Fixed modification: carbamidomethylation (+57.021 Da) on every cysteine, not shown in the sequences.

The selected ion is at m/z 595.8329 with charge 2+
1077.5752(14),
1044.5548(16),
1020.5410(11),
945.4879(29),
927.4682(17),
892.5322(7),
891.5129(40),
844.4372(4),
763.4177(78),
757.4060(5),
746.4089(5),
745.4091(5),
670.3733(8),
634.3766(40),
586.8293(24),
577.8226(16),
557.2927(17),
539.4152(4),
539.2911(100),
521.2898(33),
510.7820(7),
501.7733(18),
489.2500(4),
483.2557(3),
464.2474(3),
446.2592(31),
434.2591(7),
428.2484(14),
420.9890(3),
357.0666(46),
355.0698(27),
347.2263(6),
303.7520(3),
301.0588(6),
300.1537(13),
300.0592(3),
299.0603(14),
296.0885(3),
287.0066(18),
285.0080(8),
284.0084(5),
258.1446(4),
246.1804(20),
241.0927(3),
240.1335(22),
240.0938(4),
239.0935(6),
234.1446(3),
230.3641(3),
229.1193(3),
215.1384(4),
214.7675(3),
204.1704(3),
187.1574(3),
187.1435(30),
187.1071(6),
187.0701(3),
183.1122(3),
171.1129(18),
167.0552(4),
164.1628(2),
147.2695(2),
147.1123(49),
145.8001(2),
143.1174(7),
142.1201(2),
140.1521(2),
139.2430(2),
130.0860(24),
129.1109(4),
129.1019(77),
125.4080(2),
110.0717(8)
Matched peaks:
y_1 +K	147.1123
y_2 +V	246.1804
y_3 +T	347.2263
y_4 +S	434.2591
y_5 +S	521.2898
y_6 +L	634.3766
y_7 +E	763.4177
y_8 +K	891.5129
y_8++	446.2592
y_9++ +E	510.7820
y_10 +G	1077.5752
y_10++	539.2911
b_2 +LG	171.1129
b_3 +E	300.1537
b_4 +K	428.2484
b_5 +E	557.2927
b_6 +L	670.3733
b_7 +S	757.4060
b_8 +S	844.4372
b_9 +T	945.4879
b_10 +V	1044.5548
y_1-H2O	129.1019
y_1-NH3	130.0860
y_7-H2O	745.4091
y_9-H2O++	501.7733
b_9-H2O	927.4682
a_2	143.1174
precursor-H2O++	586.8293
int GE	187.0701
int EK-H2O	240.1335
int EK	258.1446
First choice: LGEKELSSTVK, high
Theoretical neutral mass: 1189.6554 Da
Mass error: -3.5 ppm
Bond coverage: 10 of 10
Protein match: Intron Large complex component GCFC2 (GCFC2, P16383)
Position in protein: 123-133
Taxon: Homo sapiens
Residues the ladder does not order: none

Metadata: Derived from Homo sapiens. Fragmentation: HCD.